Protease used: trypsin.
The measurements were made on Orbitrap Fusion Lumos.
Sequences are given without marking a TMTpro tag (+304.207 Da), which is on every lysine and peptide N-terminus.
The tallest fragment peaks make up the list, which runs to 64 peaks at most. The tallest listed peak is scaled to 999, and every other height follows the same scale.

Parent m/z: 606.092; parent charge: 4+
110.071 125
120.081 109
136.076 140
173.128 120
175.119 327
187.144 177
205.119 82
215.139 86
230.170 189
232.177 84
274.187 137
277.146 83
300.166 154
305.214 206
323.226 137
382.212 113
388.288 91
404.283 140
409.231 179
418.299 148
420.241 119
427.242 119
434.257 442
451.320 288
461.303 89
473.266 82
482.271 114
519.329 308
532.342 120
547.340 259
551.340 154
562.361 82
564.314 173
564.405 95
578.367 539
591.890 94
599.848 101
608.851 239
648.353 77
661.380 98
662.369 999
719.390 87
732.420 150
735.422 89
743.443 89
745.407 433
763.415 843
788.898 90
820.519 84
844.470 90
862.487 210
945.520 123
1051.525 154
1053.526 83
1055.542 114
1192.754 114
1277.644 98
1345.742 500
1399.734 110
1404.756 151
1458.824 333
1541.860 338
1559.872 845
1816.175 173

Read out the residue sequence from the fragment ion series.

The precursor has m/z 606.092 and charge 4+, which gives a neutral mass of 2420.339 Da.

y ions: C-terminus first, starting mass water plus a proton (19.018):
y1 175.119: +156.101 = R
y2 274.187: +99.068 = V
y3 427.242: +153.055 = H(+15.99)
y? 1345.742: +918.500 = a gap of unknown composition
y? 1458.824: +113.082 = L/I
y? 1559.872: +101.048 = T
From the end of the y ladder to the whole peptide (MH+): 861.47 = a gap of unknown composition

b ladder (N-terminus first), start = proton (1.007):
b1 434.257: +433.250 = E with the terminal +304.21
b2 547.340: +113.083 = L/I
b3 662.369: +115.029 = D
b4 763.415: +101.046 = T
b5 862.487: +99.072 = V

What the steps support is ELDTVTL<gap 918.500>H[Oxidation]VR; they leave the rest open. Each L may be isoleucine.

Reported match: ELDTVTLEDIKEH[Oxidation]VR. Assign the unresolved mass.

Gap 918.500 -> EDIK[TMTpro]E (918.498)
Its calculated mass is 2420.341 Da, and the precursor gives 2420.339.

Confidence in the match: good, 90%
Fragment annotation: 175.12 = y1; 274.19 = y2; 427.24 = y3; 551.34 = y6++; 608.85 = y7++; 1345.74 = y8; 1458.82 = y9; 1559.87 = y10; 434.26 = b1; 547.34 = b2; 662.37 = b3; 763.42 = b4; 862.49 = b5; 409.23 = y3-H2O; 599.85 = y7-H2O++; 1541.86 = y10-H2O; 745.41 = b4-H2O; 844.47 = b5-H2O; 945.52 = b6-H2O; 735.42 = a4; 187.14 = int. TL-CO; 215.14 = int. TL; 110.07 = imm(H); 305.21 = whole tag